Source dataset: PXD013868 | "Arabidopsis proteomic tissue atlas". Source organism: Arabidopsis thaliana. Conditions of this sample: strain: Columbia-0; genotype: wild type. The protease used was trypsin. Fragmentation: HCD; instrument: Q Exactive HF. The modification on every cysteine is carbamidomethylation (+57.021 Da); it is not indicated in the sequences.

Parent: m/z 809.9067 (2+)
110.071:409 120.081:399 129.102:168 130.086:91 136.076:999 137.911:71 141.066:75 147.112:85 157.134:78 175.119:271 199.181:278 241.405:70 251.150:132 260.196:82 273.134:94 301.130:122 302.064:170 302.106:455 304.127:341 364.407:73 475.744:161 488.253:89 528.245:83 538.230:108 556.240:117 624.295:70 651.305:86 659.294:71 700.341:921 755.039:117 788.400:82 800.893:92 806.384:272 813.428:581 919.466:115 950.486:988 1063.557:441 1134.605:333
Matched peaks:
m/z 175.119: y1
m/z 700.341: y6
m/z 813.428: y7
m/z 950.486: y8
m/z 475.744: y8(2+)
m/z 1063.557: y9
m/z 1134.605: y10
m/z 556.240: b5
m/z 806.384: b7
m/z 919.466: b8
m/z 141.066: b2-H2O
m/z 304.127: b3-H2O
m/z 538.230: b5-H2O
m/z 528.245: a5
m/z 800.893: prec-H2O(2+)
m/z 251.150: internal LH
m/z 110.071: immonium H
m/z 120.081: immonium F
m/z 136.076: immonium Y
Shortlist: {"GTYYALHLGGTYFR": "highly likely"}
Modifications: none
Precursor error: +3.0 ppm
Bond coverage: 6 of 13
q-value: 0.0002
Neutral mass: 1617.799 Da
Stretches of unproven order: G1-Y4, G9-F13